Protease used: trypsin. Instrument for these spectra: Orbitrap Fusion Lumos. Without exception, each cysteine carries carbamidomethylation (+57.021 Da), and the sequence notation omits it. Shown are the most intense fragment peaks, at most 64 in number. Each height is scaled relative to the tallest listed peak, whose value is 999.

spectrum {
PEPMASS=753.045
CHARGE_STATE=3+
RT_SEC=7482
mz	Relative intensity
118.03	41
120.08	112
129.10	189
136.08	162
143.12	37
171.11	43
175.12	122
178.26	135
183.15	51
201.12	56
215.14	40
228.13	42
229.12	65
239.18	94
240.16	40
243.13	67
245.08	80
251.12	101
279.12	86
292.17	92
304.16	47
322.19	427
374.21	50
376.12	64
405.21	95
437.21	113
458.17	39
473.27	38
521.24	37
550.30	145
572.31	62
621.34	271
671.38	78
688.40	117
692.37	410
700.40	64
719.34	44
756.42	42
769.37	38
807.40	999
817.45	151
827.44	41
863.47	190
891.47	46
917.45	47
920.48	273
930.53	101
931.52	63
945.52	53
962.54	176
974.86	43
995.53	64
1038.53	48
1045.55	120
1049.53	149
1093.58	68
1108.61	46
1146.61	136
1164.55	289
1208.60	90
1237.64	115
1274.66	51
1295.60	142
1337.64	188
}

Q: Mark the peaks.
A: {"807.40": "y7", "322.19": "y2", "692.37": "y6", "1164.55": "y10", "920.48": "y8", "621.34": "y5", "863.47": "b7", "1337.64": "b11", "962.54": "b8", "136.08": "imm. Y", "1049.53": "y9", "550.30": "y4", "1295.60": "y11", "175.12": "y1", "437.21": "y3", "120.08": "imm. F", "292.17": "b2", "1208.60": "b10", "245.08": "internal-DE", "671.38": "internal-PTPLYV", "1093.58": "b9", "243.13": "internal-EI", "229.12": "internal-ID", "376.12": "internal-MDE", "700.40": "b6", "572.31": "internal-PTPLY", "201.12": "internal-ID-CO", "374.21": "internal-PLY", "1038.53": "y18-H2O²⁺", "719.34": "internal-PLYVMD", "215.14": "internal-EI-CO", "473.27": "internal-PLYV"}

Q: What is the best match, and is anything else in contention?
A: YKPTPLYVMDEIDAALDFR, 98%

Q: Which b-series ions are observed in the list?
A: b2, b6, b7, b8, b9, b10 and b11.